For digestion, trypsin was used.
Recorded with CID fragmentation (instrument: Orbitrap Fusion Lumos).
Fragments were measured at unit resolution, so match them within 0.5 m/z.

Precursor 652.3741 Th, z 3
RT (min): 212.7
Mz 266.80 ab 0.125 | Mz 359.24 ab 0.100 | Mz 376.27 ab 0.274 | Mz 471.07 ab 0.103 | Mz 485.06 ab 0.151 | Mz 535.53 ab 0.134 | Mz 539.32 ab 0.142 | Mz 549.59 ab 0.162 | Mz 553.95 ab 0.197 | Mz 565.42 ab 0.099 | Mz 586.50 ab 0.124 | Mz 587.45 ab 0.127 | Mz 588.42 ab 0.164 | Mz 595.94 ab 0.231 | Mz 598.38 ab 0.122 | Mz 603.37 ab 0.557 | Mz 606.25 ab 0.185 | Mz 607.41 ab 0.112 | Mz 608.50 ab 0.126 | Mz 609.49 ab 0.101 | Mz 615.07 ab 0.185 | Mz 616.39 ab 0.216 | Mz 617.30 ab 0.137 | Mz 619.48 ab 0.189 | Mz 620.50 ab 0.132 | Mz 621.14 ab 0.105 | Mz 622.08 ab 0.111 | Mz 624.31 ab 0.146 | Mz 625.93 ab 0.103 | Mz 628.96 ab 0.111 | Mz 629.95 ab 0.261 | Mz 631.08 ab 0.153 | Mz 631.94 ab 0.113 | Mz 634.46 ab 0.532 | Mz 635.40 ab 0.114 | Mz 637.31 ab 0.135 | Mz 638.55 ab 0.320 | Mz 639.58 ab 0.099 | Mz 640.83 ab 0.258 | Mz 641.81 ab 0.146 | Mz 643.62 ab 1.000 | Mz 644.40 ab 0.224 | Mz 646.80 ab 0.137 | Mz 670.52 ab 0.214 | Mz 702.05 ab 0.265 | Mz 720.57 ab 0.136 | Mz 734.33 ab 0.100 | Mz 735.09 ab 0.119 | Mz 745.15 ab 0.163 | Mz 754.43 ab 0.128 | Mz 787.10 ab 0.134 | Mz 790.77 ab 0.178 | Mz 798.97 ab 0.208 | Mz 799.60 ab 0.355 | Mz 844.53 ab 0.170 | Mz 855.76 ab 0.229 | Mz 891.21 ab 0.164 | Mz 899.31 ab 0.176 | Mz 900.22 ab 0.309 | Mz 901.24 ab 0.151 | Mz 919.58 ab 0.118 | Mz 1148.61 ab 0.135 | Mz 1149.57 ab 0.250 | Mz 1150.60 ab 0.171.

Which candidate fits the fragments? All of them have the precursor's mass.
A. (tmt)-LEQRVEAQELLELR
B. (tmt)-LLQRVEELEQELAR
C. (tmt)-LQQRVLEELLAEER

The peptide is (tmt)-LLQRVEELEQELAR (B). The b and y ion matches total 4 for A, 12 for B and 3 for C.

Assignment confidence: firm
Fragment assignments: {"359.24": "y3", "549.59": "b7^2", "598.38": "y5-18", "606.25": "b8^2", "608.50": "y10^2", "616.39": "y5", "670.52": "b9^2", "734.33": "b10^2", "798.97": "b11^2", "855.76": "b12^2", "891.21": "b13^2"}